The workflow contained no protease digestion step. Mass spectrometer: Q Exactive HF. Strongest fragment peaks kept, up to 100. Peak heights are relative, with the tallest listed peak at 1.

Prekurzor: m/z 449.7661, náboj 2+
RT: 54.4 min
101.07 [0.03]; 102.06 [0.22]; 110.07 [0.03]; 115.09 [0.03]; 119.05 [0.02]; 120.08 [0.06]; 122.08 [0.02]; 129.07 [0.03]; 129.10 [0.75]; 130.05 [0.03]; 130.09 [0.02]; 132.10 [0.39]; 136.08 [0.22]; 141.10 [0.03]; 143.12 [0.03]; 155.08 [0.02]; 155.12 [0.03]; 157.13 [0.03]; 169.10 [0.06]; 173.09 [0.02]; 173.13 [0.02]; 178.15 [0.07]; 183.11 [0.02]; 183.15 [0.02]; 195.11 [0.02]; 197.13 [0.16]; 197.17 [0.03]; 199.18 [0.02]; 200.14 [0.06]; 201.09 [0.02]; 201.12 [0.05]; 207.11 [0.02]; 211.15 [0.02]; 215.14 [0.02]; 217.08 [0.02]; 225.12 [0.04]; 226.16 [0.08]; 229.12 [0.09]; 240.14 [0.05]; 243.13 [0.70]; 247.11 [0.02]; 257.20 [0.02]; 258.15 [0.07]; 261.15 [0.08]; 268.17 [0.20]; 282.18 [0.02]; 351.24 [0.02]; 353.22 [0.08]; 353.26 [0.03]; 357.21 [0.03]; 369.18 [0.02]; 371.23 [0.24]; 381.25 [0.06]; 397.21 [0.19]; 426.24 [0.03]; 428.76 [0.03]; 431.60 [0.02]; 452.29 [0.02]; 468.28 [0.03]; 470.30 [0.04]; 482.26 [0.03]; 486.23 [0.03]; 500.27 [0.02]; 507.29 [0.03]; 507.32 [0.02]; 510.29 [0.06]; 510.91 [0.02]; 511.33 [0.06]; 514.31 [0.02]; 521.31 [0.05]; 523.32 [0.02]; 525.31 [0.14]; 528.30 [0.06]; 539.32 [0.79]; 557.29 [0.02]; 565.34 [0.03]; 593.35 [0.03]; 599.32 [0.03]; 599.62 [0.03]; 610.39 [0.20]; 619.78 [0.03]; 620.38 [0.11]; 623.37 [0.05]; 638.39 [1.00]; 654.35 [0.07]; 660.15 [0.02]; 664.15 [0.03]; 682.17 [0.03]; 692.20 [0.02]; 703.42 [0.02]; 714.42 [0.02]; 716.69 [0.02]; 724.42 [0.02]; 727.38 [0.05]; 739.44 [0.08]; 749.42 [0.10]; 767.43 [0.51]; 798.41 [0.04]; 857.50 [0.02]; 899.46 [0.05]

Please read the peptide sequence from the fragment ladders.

The neutral mass calculated from the precursor m/z 449.7661 and charge 2+ is 897.518 Da.

The y ladder begins at 19.018 (water plus a proton) and is read from the C-terminus:
y1 132.10: +113.08 = L/I
y2 261.15: +129.05 = E
y 528.30: +267.15 = residues left unassigned
Remainder from the last y ion to MH+: 370.22 = residues left unassigned

b-ion ladder, read starting at the N-terminus, from a single proton (1.007):
b2 258.15: +257.14 = a gap consistent with E + K, or R + T
b3 371.23: +113.08 = L/I
b4 468.28: +97.05 = P
b5 539.32: +71.04 = A
b6 638.39: +99.07 = V
b7 767.43: +129.04 = E
From: last b ion; to: whole peptide (MH+ - H2O); difference: 113.08 = L/I

From these steps alone: [257.14 Da]LPAVEL. I and L are not distinguished.

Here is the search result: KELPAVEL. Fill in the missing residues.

257.14 Da is KE, whose residues add up to 257.138.
Total: 897.517 Da calculated, 897.518 Da from the precursor.

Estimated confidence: confident
What each peak is: 102.06 = imm(E); 132.10 = y1; 141.10 = internal PA-CO; 169.10 = internal PA; 183.15 = internal LP-CO; 201.12 = internal VE-CO; 211.15 = internal LP; 229.12 = internal VE; 240.14 = b2-H2O; 243.13 = y2-H2O; 258.15 = b2; 261.15 = y2; 268.17 = internal PAV; 282.18 = internal LPA; 353.22 = b3-H2O; 371.23 = b3; 381.25 = internal LPAV; 397.21 = internal PAVE; 468.28 = b4; 510.29 = y5-H2O; 511.33 = a5; 521.31 = b5-H2O; 528.30 = y5; 539.32 = b5; 610.39 = a6; 620.38 = b6-H2O; 638.39 = b6; 739.44 = a7; 749.42 = b7-H2O; 767.43 = b7